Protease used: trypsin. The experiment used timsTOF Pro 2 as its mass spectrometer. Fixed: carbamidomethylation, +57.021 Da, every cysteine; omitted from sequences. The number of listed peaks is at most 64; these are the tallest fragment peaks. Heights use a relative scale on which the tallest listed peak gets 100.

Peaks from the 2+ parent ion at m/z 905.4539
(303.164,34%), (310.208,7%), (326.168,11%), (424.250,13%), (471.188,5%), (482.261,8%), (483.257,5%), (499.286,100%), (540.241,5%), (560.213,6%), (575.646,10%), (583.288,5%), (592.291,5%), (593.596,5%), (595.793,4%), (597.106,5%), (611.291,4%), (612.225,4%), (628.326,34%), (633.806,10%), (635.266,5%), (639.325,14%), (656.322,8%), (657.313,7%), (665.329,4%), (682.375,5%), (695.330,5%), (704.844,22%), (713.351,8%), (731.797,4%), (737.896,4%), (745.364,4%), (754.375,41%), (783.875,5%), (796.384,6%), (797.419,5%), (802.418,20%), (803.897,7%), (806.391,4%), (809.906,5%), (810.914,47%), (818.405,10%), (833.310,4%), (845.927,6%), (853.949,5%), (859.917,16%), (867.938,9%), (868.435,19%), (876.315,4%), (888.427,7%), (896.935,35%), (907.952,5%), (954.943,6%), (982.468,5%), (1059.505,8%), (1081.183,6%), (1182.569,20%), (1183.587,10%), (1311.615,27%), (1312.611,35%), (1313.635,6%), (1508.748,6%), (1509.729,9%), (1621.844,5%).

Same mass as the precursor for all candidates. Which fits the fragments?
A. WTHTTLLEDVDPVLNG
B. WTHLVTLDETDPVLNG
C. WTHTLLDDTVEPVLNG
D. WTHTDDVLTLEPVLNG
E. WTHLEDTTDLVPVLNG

C, sequence WTHTLLDDTVEPVLNG. Matches among the b and y ions: 8 for A, 8 for B, 12 for C, 10 for D and 8 for E.

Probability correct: 0.99
Matched peaks: 303.164 y3, 499.286 y5, 628.326 y6, 639.325 b5, 982.468 b8, 1182.569 b10, 1311.615 b11, 656.322 b11++, 704.844 b12++, 754.375 b13++, 810.914 b14++, 867.938 b15++, 482.261 y5-NH3, 803.897 y15-NH3++, 745.364 b13-H2O++, 896.935 p-NH3++, 326.168 internal VEP, 1312.611 b11 isotope